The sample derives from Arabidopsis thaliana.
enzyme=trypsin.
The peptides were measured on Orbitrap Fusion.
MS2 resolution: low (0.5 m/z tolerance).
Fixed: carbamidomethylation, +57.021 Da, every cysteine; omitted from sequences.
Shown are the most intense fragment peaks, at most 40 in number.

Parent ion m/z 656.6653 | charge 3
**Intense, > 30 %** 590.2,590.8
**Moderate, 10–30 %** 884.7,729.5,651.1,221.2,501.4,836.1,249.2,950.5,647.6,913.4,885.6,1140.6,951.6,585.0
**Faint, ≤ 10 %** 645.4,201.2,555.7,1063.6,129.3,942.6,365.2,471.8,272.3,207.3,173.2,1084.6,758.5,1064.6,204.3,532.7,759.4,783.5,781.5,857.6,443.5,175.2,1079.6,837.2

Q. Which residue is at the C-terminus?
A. That is arginine (R).

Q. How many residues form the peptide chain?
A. A total of 18 residues.

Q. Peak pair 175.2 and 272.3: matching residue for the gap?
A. Taking the difference yields 97.1, in agreement with proline (P), residue mass 97.1.

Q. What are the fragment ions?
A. y1 +R (175.2) | y2 +P (272.3) | y4 +TK (501.4) | y6 +DI (729.5) | y6^2 (365.2) | y8 +GV (885.6) | y8^2 (443.5) | y9 +G (942.6) | y9^2 (471.8) | y15^3 (555.7) | y16^3 +S (585.0) | b4^2 (221.2) | b8 (913.4) | b11 +LGG (1140.6)

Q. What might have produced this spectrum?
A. DTSHIDEDLGGVDITKPR (strong)